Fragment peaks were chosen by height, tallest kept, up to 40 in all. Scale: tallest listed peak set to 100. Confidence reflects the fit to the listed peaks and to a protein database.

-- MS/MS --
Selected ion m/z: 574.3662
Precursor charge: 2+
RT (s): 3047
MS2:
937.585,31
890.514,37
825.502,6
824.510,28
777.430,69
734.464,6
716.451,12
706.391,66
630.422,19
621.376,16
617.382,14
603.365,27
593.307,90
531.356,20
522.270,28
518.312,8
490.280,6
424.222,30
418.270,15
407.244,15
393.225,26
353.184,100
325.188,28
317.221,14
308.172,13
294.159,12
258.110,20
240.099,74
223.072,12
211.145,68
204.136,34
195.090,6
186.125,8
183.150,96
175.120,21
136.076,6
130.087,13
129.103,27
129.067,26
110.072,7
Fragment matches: {"y2": 204.14, "y3": 317.22, "y4": 418.27, "y5": 531.36, "y6": 630.42, "y8": 824.51, "y9": 937.59, "b2": 211.15, "b5": 518.31, "b6": 617.38, "y1-H2O": 129.10, "y1-NH3": 130.09, "y2-H2O": 186.13, "a2": 183.15, "int(GHV)": 294.16, "int(LGH)": 308.17, "int(LGHV)": 407.24, "Imm-H": 110.07}
Candidate sequences:
#1 PLLGHVLTLGK: 0.99
PTMs: none; Elemental formula: C54H94N14O13; Calculated mass: 1146.7125 Da; Explained intensity: 38%; Bond coverage: 7 of 10; Residues whose order the peaks leave open: P1-L2, G4-H5, G10-K11

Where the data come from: The biological material was derived from Homo sapiens. Fragmentation was carried out by HCD.